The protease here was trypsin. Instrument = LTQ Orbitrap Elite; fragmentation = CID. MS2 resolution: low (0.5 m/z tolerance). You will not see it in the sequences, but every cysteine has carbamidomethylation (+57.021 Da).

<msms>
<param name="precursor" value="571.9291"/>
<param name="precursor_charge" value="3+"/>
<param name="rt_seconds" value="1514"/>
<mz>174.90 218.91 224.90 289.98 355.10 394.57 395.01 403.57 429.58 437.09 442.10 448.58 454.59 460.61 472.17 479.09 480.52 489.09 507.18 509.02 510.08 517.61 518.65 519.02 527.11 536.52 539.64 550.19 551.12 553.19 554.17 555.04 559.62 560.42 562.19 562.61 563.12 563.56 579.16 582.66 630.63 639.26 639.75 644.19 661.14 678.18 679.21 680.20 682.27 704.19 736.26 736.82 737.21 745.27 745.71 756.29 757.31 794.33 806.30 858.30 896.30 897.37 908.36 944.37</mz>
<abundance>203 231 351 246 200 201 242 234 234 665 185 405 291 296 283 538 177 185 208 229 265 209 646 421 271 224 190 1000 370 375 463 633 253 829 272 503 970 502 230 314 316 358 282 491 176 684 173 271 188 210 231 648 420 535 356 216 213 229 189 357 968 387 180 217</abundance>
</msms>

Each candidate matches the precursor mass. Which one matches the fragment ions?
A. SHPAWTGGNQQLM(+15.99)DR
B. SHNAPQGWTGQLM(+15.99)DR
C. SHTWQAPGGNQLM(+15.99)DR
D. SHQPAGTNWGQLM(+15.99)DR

A
b and y ions that find a matching peak: 23 for A, 12 for B, 11 for C and 12 for D.

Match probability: 0.99
Interpreted peaks: 174.90 -> y1 | 224.90 -> b2 | 289.98 -> y2 or b5²⁺ | 403.57 -> y6²⁺ | 437.09 -> y3 | 454.59 -> b9²⁺ | 460.61 -> y7²⁺ | 489.09 -> y8²⁺ | 517.61 -> y9²⁺ | 518.65 -> b10²⁺ | 550.19 -> y4 | 551.12 -> y4 M+1 | 579.16 -> b5 | 582.66 -> b11²⁺ | 639.26 -> b12²⁺ | 661.14 -> y11²⁺ or y5-NH3 | 678.18 -> y5 | 679.21 -> y5 M+1 | 680.20 -> b6 | 736.26 -> y13-H2O²⁺ | 737.21 -> b7 | 745.27 -> y13²⁺ | 794.33 -> b8 | 806.30 -> y6 | 908.36 -> b9